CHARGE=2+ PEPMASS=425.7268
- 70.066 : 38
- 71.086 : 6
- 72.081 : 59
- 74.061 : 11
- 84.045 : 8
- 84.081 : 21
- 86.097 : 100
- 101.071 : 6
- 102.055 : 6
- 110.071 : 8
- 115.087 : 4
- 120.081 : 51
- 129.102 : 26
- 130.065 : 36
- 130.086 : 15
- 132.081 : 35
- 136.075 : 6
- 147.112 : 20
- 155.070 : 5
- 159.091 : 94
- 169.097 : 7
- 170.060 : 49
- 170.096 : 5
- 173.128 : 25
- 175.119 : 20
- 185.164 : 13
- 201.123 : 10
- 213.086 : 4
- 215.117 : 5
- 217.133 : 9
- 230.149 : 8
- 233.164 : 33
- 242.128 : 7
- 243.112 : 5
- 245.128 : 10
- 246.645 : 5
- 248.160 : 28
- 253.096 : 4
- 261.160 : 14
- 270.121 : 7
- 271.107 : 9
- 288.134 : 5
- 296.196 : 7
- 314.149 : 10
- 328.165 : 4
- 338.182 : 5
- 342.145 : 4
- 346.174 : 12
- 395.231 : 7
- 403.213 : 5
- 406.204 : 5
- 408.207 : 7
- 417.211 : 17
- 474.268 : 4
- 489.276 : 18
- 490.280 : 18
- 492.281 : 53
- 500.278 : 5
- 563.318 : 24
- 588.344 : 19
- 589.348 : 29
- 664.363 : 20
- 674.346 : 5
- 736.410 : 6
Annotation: 147.112 is y1+ | 248.160 is y2+ | 395.231 is y3+ | 492.281 is y4+ | 246.645 is y4++ | 563.318 is y5+ | 664.363 is y6+ | 288.134 is b2+ | 129.102 is y1-H2O+ | 130.086 is y1-NH3+ | 230.149 is y2-H2O+ | 474.268 is y4-H2O+ | 270.121 is b2-H2O+ | 417.211 is prec-NH3++ | 328.165 is PFT-H2O internal | 346.174 is PFT internal | 70.066 is imm. P | 74.061 is imm. T | 84.081 is imm. K-NH3 | 120.081 is imm. F | 159.091 is imm. W
Hits:
  WTAPFTK, 99%
PTMs: none | Chemical formula: C42H59N9O10 | Error: +0.7 ppm | Matched intensity: 42% | Cleavages seen: 6 of 6 | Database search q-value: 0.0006 | Source protein: Acetyl-coenzyme A synthetase (TGGT1_266640, S7UHB7) | Protein's organism: Toxoplasma gondii | Residues whose order the peaks leave open: none

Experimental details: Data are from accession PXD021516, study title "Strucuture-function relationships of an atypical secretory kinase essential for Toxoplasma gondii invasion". Origin (species): Toxoplasma gondii GT1. Protein cleavage by trypsin. The instrument was Q Exactive Plus.